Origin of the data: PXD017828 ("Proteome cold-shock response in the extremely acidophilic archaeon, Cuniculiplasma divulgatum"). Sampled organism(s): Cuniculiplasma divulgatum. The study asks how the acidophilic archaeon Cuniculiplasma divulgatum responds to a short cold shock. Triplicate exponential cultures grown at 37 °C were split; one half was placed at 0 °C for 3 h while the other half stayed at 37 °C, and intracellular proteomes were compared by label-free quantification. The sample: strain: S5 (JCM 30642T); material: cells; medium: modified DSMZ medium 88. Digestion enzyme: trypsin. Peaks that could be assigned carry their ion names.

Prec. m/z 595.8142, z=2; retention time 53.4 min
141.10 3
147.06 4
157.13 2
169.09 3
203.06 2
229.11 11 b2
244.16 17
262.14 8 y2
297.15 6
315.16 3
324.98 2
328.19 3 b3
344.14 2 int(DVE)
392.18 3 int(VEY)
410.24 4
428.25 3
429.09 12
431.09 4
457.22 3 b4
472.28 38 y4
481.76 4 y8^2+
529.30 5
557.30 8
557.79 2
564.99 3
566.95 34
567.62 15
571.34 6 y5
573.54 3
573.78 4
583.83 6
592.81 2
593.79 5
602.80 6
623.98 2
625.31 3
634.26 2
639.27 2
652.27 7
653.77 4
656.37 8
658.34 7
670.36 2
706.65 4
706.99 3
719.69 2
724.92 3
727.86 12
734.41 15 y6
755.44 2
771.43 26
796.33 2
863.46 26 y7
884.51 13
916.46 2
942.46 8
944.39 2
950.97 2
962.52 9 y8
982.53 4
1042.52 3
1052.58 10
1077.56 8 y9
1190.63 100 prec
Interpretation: LDVEYVPIDK
Confidence: highly likely
Theoretical neutral mass: 1189.6231 Da
Bonds covered: 7 of 9
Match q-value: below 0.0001
Neutral mass: 1189.614 Da